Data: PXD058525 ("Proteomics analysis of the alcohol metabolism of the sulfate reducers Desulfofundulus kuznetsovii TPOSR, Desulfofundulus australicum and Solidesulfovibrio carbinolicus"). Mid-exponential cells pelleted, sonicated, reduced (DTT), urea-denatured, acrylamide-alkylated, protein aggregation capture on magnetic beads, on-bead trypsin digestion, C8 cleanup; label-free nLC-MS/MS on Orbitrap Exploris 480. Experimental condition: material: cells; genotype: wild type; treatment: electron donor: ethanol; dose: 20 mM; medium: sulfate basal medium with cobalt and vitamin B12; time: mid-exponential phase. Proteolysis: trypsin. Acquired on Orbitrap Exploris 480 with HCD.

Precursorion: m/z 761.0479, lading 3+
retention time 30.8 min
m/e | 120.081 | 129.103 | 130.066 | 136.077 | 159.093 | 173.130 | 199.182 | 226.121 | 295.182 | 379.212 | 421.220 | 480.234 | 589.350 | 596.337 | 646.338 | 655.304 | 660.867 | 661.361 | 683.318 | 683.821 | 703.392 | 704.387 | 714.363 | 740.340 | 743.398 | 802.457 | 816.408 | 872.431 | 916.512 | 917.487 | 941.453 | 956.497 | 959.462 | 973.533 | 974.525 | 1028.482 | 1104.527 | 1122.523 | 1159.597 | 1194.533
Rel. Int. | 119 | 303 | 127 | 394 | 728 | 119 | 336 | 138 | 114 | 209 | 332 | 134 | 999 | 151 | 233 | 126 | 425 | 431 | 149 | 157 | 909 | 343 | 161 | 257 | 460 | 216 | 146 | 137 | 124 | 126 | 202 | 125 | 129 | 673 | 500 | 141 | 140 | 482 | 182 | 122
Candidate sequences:
  PSVHPQPESYWGNVNPIGFR - 0.99
Elemental formula: C105H149N29O29
Calculated monoisotopic mass: 2280.1076 Da
Intensity explained: 69%
Cleavages seen: 12 of 19
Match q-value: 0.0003
Observed mass: 2280.122 Da
Explained peaks: 379.212: y3 | 589.350: y5 | 295.182: y5++ | 703.392: y6 | 802.457: y7 | 916.512: y8 | 973.533: y9 | 1159.597: y10 | 421.220: b4 | 646.338: b6 | 743.398: b7 | 872.431: b8 | 959.462: b9 | 480.234: b9++ | 1122.523: b10 | 683.318: b12++ | 740.340: b13++ | 956.497: y9-NH3 | 941.453: b9-H2O | 1104.527: b10-H2O | 226.121: internal PQ | 120.081: Imm-F | 136.077: Imm-Y | 159.093: Imm-W | 683.821: b12++ isotope